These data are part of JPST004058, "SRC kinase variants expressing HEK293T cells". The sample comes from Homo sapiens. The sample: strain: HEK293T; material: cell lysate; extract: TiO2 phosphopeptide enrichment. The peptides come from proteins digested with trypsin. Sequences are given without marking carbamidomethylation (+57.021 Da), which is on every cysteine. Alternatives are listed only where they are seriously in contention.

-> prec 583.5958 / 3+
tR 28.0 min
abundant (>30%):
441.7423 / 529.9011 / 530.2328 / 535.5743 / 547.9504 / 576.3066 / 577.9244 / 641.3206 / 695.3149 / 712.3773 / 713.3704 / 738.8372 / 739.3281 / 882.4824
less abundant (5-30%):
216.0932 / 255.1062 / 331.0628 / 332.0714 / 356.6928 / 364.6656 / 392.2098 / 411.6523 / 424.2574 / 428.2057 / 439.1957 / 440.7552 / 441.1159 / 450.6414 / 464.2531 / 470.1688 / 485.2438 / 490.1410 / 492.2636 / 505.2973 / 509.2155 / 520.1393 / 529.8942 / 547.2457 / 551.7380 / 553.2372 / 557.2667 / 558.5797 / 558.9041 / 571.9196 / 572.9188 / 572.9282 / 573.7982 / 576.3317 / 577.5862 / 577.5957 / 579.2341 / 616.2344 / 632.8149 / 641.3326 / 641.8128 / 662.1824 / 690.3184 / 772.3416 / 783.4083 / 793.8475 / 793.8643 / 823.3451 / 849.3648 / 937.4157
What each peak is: 712.3773 (y6); 356.6928 (y6 2+); 783.4083 (y7); 392.2098 (y7 2+); 882.4824 (y8); 441.7423 (y8 2+); 492.2636 (y9 2+); 573.7982 (y10 2+); 695.3149 (y11 2+); 738.8372 (y12 2+); 535.5743 (y13 3+); 793.8475 (y13-H2O 2+); 255.1062 (b3-H2O); 577.5862 (precursor-H2O 3+); 577.9244 (precursor-NH3 3+)
Hits:
#1 GSQSY(ph)YTVAHAISER [0.85]
#2 GSQSYY(ph)TVAHAISER [0.10]
Positional isomers that this scan does not fully resolve.
PTMs: phosphorylation on Y5
Chemical formula: C72H110N21O28P
Calculated monoisotopic mass: 1747.7567 Da
Matched intensity: 32%
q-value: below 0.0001
Measured neutral mass: 1747.766 Da
Residues the ladder does not order: G1-S2, H10-R15